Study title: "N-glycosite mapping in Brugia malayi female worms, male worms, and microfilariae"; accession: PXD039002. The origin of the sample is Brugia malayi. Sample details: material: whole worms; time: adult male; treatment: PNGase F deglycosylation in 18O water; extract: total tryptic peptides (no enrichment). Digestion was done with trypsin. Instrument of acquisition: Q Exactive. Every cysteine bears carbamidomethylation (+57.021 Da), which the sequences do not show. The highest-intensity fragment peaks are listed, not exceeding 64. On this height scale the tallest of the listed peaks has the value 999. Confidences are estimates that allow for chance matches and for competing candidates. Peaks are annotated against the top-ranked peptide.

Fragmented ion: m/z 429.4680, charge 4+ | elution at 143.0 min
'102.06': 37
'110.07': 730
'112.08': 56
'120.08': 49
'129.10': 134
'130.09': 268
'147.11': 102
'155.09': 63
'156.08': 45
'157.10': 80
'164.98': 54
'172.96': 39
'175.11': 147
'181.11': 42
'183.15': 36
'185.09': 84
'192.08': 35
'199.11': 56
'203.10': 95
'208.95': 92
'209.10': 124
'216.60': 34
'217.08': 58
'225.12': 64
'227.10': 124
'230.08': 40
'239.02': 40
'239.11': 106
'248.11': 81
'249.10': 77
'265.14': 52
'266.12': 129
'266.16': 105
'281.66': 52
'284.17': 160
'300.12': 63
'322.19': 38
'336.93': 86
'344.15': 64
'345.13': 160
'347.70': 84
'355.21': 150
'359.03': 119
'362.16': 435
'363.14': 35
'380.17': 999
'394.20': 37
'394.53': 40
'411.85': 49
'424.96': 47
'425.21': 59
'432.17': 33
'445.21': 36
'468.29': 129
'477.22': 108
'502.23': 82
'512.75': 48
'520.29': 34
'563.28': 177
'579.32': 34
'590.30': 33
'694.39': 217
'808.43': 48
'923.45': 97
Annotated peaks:
- 102.06: E immonium
- 110.07: H immonium
- 129.10: y1-H2O
- 130.09: y1-NH3
- 147.11: y1
- 175.11: int(TT-CO)
- 181.11: int(AH-CO)
- 185.09: int(TT-H2O)
- 199.11: int(PE-CO)
- 203.10: int(TT)
- 209.10: int(AH)
- 217.08: int(TD)
- 227.10: int(PE)
- 230.08: int(DN)
- 239.11: b4²⁺
- 248.11: b2-H2O
- 249.10: b2-NH3
- 266.12: b2
- 266.16: y2-H2O
- 284.17: y2
- 322.19: int(IAH)
- 347.70: y6²⁺
- 355.21: y3
- 362.16: b3-H2O
- 363.14: b3-NH3
- 380.17: b3
- 424.96: precursor-H2O⁴⁺
- 425.21: precursor-NH3⁴⁺
- 432.17: int(TTDN)
- 445.21: b8-H2O²⁺
- 468.29: y4
- 477.22: b4
- 502.23: b9-H2O²⁺
- 512.75: y9²⁺
- 563.28: y10²⁺
- 579.32: y5-H2O
- 590.30: b5
- 694.39: y6
- 808.43: y7
- 923.45: y8
Leading candidate: HQNPLTTDNPEIAHK
Certainty: 0.99
Chemical formula: C73H115N23O25 | Monoisotopic mass: 1713.8434 Da | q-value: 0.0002 | Source protein: Uncharacterized protein (Bma-gei-15, A0A7I4KIW4) | Position in protein: 611-625 | Organism: Brugia malayi